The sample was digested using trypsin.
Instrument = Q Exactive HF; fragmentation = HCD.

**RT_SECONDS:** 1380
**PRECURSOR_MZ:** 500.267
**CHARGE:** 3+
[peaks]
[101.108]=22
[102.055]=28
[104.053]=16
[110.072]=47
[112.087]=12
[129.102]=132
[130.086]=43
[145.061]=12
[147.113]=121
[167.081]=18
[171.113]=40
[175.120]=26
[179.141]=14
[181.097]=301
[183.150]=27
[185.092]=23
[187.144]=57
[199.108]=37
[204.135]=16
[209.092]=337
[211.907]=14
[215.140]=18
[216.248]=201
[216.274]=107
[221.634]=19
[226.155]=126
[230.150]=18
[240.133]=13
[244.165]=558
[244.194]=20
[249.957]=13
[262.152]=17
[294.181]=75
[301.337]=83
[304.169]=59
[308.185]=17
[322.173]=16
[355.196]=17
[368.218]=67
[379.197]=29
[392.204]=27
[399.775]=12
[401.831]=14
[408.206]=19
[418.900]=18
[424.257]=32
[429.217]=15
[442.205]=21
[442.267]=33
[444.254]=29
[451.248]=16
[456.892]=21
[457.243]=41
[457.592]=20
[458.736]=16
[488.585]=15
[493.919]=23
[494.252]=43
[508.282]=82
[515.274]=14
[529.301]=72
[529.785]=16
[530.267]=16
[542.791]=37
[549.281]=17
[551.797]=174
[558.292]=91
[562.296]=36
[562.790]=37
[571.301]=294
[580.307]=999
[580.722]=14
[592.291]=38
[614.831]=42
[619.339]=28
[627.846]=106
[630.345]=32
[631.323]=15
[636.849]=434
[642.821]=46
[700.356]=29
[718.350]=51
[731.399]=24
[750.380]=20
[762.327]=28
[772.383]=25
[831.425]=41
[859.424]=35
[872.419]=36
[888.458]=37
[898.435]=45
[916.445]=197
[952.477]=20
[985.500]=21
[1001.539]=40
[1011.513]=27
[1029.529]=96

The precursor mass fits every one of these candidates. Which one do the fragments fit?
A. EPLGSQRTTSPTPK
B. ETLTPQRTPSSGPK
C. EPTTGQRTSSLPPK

Result: A, EPLGSQRTTSPTPK. Matching b and y ions: 12 for A, 2 for B and 4 for C.

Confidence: 99%
Peak annotations: y1 (147.11), y2 (244.17), y4 (442.27), y4++ (221.63), y5 (529.30), y6 (630.35), y7 (731.40), y8++ (444.25), y9++ (508.28), y10++ (551.80), y11++ (580.31), y12++ (636.85), y1-H2O (129.10), y1-NH3 (130.09), y2-H2O (226.16), y4-H2O (424.26), y10-H2O++ (542.79), y11-H2O++ (571.30), y12-H2O++ (627.85), b2-H2O (209.09), b3-H2O (322.17), b4-H2O (379.20), b9-H2O (952.48), a1 (102.06), a2 (199.11), int GS (145.06), int SP-H2O (167.08), int LG (171.11), int SP (185.09), int PLGS (355.20), imm K (101.11), imm R-NH3 (112.09)